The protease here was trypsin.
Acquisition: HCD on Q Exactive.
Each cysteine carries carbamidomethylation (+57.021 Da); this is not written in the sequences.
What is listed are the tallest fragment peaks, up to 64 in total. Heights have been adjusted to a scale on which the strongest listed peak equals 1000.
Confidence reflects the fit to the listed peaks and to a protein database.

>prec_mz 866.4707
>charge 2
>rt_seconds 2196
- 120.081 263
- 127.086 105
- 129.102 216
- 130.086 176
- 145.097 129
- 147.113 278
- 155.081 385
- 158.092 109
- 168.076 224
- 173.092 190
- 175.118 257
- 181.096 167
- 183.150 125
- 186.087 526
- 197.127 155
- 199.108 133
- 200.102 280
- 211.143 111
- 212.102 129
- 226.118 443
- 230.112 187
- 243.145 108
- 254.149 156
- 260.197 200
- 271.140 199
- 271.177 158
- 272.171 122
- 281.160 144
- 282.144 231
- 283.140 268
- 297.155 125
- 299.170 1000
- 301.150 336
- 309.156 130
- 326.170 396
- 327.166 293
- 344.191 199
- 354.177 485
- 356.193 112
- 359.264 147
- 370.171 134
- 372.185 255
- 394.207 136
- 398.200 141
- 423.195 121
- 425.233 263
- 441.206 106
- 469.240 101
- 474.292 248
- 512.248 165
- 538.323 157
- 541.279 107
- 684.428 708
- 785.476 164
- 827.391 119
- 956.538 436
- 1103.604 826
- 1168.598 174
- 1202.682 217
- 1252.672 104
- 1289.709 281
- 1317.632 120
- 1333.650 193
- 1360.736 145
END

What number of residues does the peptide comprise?
Number of residues: 18.

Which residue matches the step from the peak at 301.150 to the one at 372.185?
With a residue mass of 71.037, alanine (A) matches the gap of 71.035.

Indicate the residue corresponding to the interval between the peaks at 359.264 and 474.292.
Observed 115.028, residue mass 115.027, matched to aspartate (D).

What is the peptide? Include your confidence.
ATAGAASVFGNTPLDVIK [99%]

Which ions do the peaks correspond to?
- 120.081: immonium F
- 129.102: y_1-H2O
- 130.086: y_1-NH3
- 145.097: a_2
- 147.113: y_1
- 155.081: b_2-H2O
- 173.092: b_2
- 181.096: TP-H2O internal
- 183.150: PL-CO internal
- 199.108: TP internal
- 200.102: AGA internal
- 211.143: PL internal
- 212.102: TAG-H2O internal
- 226.118: b_3-H2O
- 230.112: TAG internal
- 260.197: y_2
- 271.140: AGAA internal
- 283.140: b_4-H2O
- 301.150: b_4
- 326.170: PLD internal
- 344.191: a_5
- 354.177: b_5-H2O
- 359.264: y_3
- 370.171: GNTP internal
- 372.185: b_5
- 474.292: y_4
- 512.248: b_7-H2O
- 538.323: PLDVI internal
- 684.428: y_6
- 785.476: y_7
- 956.538: y_9
- 1103.604: y_10
- 1202.682: y_11
- 1289.709: y_12
- 1360.736: y_13